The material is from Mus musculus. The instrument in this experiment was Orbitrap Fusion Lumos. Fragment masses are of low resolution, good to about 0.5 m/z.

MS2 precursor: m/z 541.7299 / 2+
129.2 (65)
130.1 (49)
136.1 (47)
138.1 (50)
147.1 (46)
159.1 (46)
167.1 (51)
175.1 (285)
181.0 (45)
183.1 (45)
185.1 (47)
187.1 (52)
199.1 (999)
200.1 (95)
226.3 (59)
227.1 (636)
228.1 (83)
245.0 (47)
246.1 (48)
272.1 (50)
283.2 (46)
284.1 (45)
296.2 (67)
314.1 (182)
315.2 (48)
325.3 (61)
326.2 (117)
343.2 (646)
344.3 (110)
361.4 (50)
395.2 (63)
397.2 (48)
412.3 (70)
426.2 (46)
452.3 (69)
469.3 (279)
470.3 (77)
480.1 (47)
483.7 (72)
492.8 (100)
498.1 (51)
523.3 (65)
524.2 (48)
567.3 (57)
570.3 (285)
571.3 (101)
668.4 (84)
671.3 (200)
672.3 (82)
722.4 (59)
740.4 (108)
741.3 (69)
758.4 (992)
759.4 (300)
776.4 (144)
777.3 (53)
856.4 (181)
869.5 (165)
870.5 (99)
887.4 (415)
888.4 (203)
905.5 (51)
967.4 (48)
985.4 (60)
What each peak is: a2 (199.1) | y8-H3PO4 (758.4) | y3 (343.2) | b2 (227.1) | y9-H3PO4 (887.4) | y8-H3PO4 13C (759.4) | y1 (175.1) | y6-H3PO4 (570.3) | y5-H3PO4 (469.3) | y9-H3PO4 13C (888.4) | y7-H3PO4 (671.3) | b3 (314.1) | y8 (856.4) | y3-NH3 (326.2) | b7 (740.4) | y6-H3PO4 13C (571.3) | p-H3PO4++ (492.8) | y6 (668.4) | y7-H3PO4 13C (672.3) | y5-H3PO4 13C (470.3) | y4-H3PO4 (412.3) | b3-H2O (296.2) | y3-H2O (325.3) | y9 (985.4) | b7-H2O (722.4) | y5 (567.3) | y9-H2O (967.4) | y2 (246.1) | b4-H2O (397.2)
First choice: PESTTGS(ph)PAR
Match confidence: very strong, 98%
Chemical formula: C40H68N13O20P
Precursor error: +1.0 ppm
Bonds covered: 8 of 9
Protein: Voltage-gated potassium channel subunit beta-2 (Kcnab2, P62482)
Organism: Mus musculus
Residues the ladder does not order: G6-S7